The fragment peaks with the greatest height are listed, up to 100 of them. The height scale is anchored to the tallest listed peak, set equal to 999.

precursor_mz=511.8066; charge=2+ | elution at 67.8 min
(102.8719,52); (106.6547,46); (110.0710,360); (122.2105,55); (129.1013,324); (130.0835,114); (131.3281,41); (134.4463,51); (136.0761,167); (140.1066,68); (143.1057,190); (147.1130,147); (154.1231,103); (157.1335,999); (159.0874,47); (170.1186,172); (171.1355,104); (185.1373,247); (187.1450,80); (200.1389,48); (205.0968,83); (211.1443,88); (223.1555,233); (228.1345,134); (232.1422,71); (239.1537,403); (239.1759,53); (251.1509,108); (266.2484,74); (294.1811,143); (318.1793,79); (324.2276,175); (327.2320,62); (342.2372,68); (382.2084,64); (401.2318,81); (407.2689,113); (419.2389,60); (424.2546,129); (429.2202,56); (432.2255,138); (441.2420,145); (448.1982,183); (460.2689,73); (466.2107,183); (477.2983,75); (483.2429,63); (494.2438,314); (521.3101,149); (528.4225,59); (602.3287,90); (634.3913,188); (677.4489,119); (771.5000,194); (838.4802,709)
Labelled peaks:
* 157.1335 = a(2)
* 838.4802 = y(7)
* 129.1013 = y(1)-18
* 634.3913 = y(5)
* 521.3101 = y(4)
* 147.1130 = y(1)
* 294.1811 = y(2)
* 432.2255 = internal-GFLN
* 407.2689 = y(3)
* 318.1793 = internal-LGF
ID: ALGFLNIFK
Conf.: confident, 99%
Mods: none
Elemental formula: C51H79N11O11
Theoretical neutral mass: 1021.5961 Da
Precursor mass error: +2.5 ppm
Cleavages seen: 6 of 8
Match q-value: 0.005
Measured neutral mass: 1021.599 Da
Order not shown by the fragments: A1-L2, G3-F4

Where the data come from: Enzymatic digestion was performed using trypsin.